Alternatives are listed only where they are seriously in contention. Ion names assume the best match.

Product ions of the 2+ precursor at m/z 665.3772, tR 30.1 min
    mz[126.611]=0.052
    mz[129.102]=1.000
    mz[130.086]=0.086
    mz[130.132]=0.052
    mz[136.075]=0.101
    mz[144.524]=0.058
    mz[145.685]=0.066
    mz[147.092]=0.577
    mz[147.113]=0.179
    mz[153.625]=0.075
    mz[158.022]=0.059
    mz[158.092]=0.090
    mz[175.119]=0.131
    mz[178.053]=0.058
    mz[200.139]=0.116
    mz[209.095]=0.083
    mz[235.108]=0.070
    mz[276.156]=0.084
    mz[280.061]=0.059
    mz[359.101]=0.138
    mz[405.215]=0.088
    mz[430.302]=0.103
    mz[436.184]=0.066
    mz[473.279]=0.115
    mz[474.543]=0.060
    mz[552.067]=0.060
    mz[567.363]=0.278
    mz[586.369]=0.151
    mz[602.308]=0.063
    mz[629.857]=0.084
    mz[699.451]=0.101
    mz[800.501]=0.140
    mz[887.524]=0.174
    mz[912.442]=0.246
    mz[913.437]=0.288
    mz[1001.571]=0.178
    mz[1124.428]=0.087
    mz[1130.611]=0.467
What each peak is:
175.119	y(1)
473.279	y(4)
586.369	y(5)
699.451	y(6)
800.501	y(7)
887.524	y(8)
1001.571	y(9)
1130.611	y(10)
629.857	y(11) 2+
200.139	b(2)
158.092	y(1)-NH3
Likeliest peptide: AKENSTILQVAR
Estimated confidence: 99%
Formula: C56H100N18O19
Precursor error: -1.0 ppm
Bonds covered: 9 of 11
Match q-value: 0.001

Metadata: Experimental condition: organism: Clostridium kluyveri-dominated enrichment culture; material: cell pellet; medium: mineral medium. Proteins were proteolysed with trypsin. Instrument: Q Exactive (fragmentation by HCD).